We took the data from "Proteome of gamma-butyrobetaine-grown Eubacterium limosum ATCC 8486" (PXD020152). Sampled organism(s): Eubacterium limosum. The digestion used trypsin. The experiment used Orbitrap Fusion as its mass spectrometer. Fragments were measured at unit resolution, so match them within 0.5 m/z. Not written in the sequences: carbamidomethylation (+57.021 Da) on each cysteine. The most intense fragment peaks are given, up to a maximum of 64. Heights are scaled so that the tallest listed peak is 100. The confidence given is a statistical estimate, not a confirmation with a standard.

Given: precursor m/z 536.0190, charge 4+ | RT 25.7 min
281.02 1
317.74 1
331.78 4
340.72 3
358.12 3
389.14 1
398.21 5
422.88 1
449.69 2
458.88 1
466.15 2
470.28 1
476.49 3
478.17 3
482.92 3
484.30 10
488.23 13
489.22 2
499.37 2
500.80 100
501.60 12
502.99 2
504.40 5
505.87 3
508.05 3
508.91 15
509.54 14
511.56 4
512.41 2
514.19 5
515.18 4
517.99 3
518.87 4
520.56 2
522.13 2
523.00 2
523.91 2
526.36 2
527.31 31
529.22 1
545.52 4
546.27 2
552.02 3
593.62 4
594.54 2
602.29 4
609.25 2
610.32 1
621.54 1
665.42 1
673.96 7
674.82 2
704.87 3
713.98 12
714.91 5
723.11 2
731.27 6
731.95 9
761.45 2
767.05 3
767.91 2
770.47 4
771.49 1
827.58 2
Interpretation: VHTGLTADCTKLEINPEDK
Assignment confidence: almost certain, 99%
Modifications: only the fixed ones; Elemental formula: C90H149N25O33S; Calculated mass: 2140.0470 Da; Error: -0.1 ppm; Intensity explained: 13%; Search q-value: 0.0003; Protein match: Electron transfer flavoprotein subunit alpha (B2M23_01170, A0A0U3GD27); Organism: Eubacterium limosum; Order not shown by the fragments: V1-T6, A7-D8, T10-E13, P16-K19
Peak identities: 478.17: b9++; 488.23: y4; 489.22: y4 isotope; 602.29: y5; 673.96: y11++; 713.98: b13++; 767.05: y13++; 770.47: b14++